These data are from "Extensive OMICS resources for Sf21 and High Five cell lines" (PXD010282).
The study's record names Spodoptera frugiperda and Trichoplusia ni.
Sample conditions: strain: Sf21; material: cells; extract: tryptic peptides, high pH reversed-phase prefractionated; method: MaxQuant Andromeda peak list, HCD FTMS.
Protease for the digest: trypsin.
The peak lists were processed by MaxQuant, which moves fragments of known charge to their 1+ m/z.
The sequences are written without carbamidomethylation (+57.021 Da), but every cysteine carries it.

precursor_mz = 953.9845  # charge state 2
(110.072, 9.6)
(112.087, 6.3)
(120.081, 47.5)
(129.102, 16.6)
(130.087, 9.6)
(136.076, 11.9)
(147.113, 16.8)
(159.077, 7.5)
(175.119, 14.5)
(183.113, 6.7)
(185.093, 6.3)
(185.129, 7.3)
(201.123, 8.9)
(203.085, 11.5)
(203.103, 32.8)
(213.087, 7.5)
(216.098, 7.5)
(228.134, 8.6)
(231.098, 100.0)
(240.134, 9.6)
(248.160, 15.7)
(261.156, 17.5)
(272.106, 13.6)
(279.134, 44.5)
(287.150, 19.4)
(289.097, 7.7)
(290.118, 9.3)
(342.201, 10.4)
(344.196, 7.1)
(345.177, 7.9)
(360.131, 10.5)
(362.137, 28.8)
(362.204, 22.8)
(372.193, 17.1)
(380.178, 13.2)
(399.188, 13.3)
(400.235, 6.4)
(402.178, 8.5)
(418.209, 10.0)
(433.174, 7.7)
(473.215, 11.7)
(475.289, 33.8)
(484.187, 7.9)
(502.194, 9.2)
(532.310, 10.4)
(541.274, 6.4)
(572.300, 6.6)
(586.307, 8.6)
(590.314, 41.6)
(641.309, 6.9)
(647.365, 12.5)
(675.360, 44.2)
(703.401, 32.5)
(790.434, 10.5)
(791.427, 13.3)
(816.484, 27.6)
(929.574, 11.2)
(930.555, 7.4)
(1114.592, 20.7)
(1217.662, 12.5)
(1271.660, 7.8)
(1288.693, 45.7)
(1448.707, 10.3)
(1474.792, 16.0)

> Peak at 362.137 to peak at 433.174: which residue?
Gap of 71.037 observed, consistent with residue mass 71.037 for alanine (A).

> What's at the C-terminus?
Residue: lysine (K).

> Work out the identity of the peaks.
147.113 y1 +K, 248.160 y2 +T, 362.204 y3 +N, 475.289 y4 +L, 590.314 y5 +D, 703.401 y6 +L, 816.484 y7 +L, 929.574 y8 +L, 1217.662 y10 +CQ, 1288.693 y11 +A, 1474.792 y13 +SV, 231.098 b2 +TE, 362.137 b3 +M, 433.174 b4 +A, 129.102 y1-H2O, 130.087 y1-NH3, 344.196 y3-H2O, 345.177 y3-NH3, 572.300 y5-H2O, 1271.660 y11-NH3, 213.087 b2-H2O, 502.194 b5-H2O, 203.103 a2, 159.077 internal-AS, 203.085 internal-MA, 216.098 internal-NT, 228.134 internal-LN, 272.106 internal-MAS-H2O, 289.097 internal-CQ, 290.118 internal-MAS, 342.201 internal-LLD, 360.131 internal-ACQ, 402.178 internal-CQL, 473.215 internal-ACQL

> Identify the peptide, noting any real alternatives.
TEMASVACQLLLDLNTK (confidence 99%)

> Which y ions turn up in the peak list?
y1, y2, y3, y4, y5, y6, y7, y8, y10, y11 and y13.

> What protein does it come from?
Anaphase-promoting complex subunit 5 (LOC118272985, A0A2H1VHZ5, Spodoptera frugiperda), residues 464 to 480.

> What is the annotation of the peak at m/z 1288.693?
The ion at m/z 1288.693 is y11, corresponding to the last 11 residues (ACQLLLDLNTK), charge 1+.

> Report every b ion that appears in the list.
b2, b3 and b4.